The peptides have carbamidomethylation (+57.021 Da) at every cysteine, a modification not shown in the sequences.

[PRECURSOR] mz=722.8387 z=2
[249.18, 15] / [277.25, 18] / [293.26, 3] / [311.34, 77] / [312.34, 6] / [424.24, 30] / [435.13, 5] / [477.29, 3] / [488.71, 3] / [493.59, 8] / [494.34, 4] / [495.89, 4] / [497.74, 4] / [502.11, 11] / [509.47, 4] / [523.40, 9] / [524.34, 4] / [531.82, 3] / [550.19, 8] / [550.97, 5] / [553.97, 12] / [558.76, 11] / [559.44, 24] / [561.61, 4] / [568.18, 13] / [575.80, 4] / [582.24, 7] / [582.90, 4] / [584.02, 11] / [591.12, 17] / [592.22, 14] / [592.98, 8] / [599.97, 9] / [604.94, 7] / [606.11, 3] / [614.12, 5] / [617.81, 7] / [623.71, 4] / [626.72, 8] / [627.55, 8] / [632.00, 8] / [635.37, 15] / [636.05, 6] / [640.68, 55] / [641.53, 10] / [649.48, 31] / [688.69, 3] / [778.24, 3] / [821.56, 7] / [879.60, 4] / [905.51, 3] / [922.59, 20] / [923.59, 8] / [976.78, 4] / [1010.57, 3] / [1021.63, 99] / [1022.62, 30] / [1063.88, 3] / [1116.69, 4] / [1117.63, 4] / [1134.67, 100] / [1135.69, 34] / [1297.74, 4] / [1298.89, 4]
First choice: ASNYRNN(+0.98)TVLYE (unlikely); or ASNYRN(+0.98)NTVLYE (unlikely); or ASN(+0.98)YRNNTVLYE (unlikely)
The doubt is over which residue is modified.
From protein: Serine/threonine-protein phosphatase (A0A481CXK8) | Protein's organism: Sus scrofa
Fragment annotation (best match): {"y2-H2O": 293.26, "y2": 311.34, "y3": 424.24, "y4": 523.40, "y4 M+1": 524.34, "b10++": 568.18, "b11++": 649.48, "b7": 821.56, "b8-NH3": 905.51, "b8": 922.59, "b8 M+1": 923.59, "b9": 1021.63, "b9 M+1": 1022.62, "b10-H2O": 1116.69, "b10-NH3": 1117.63, "b10": 1134.67, "b10 M+1": 1135.69, "b11": 1297.74, "b11 M+1": 1298.89}

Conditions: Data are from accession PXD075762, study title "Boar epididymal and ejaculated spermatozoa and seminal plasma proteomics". Source organism: Sus scrofa domesticus. Conditions of this sample: strain: Pietrain; material: epididymal spermatozoa; health: mature fertile; fraction: gel band 18; extract: SDS extraction, SDS-PAGE in-gel tryptic digest. Digestion enzyme: trypsin. MS/MS on LTQ Orbitrap Velos, fragmentation by CID. Fragment masses are of low resolution, good to about 0.5 m/z.